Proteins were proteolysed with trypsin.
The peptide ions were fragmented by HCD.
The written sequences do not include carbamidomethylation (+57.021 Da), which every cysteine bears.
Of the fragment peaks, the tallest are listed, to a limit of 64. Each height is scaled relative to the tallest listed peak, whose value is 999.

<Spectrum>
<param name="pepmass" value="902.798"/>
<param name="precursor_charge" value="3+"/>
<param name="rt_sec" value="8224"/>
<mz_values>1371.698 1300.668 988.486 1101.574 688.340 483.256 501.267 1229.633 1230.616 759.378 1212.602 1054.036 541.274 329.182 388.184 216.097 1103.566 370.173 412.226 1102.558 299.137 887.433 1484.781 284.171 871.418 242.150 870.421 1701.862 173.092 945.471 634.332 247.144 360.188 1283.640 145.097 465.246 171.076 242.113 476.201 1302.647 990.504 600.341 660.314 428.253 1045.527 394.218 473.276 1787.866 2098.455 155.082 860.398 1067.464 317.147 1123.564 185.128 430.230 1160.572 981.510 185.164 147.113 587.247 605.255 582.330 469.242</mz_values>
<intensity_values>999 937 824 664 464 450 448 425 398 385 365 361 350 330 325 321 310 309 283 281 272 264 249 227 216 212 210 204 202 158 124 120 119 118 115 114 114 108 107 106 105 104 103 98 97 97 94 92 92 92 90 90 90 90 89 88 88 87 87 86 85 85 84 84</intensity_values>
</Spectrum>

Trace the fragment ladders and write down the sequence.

Charge 3+ and m/z 902.798 put the neutral mass of the precursor at 2705.372 Da.

Reading the y ions from the C-terminus, with water plus a proton (19.018) as the start:
y1 147.113: +128.095 = K
y2 284.171: +137.058 = H
y3 412.226: +128.055 = Q
y4 541.274: +129.048 = E
y5 688.340: +147.066 = F
y6 759.378: +71.038 = A
y7 887.433: +128.055 = Q
y8 988.486: +101.053 = T
y9 1101.574: +113.088 = L/I
y10 1229.633: +128.059 = Q
y11 1300.668: +71.035 = A
y12 1371.698: +71.030 = A
y13 1484.781: +113.083 = L/I
End of the y ladder to MH+: 1221.60 = a gap, not read here

b series read N-terminus first; origin at a proton (1.007):
b2 173.092: +172.085 = a gap (could be A + T, in either order)
b4 317.147: +144.055 = a gap (could be G + S, in either order)
b5 388.184: +71.037 = A
b6 501.267: +113.083 = L/I
b7 600.341: +99.074 = V

b 600.341 plus y 1484.781 differs from the neutral mass plus two protons by 622.26 = a gap, not read here

These steps get as far as [172.085 Da][144.055 Da]ALV[622.26 Da]LAAQLTQAFEQHK, leaving the gaps open. Mass does not tell L from I, so L stands for either.

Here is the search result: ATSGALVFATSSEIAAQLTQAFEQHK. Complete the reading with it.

Gap 172.085 -> AT (172.085)
Gap 144.055 -> SG (144.053)
Gap 622.26 -> FATSSE (622.260)
The peptide's calculated mass is 2705.366 Da.

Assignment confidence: 0.99
Ion assignments:
mz,ion
147.11,y1
284.17,y2
412.23,y3
541.27,y4
688.34,y5
759.38,y6
887.43,y7
988.49,y8
1101.57,y9
1229.63,y10
1300.67,y11
1371.70,y12
1484.78,y13
1787.87,y16
1054.04,y19++
1103.57,y20++
173.09,b2
317.15,b4
388.18,b5
501.27,b6
600.34,b7
394.22,y3-H2O
870.42,y7-NH3
1212.60,y10-NH3
1283.64,y11-NH3
1045.53,y19-NH3++
155.08,b2-H2O
242.11,b3-H2O
299.14,b4-H2O
370.17,b5-H2O
483.26,b6-H2O
582.33,b7-H2O
1701.86,b18-NH3
145.10,a2
360.19,a5
185.13,internal AL
216.10,internal SGA
242.15,internal QL
247.14,internal VF
329.18,internal SGAL
871.42,y7-NH3 isotope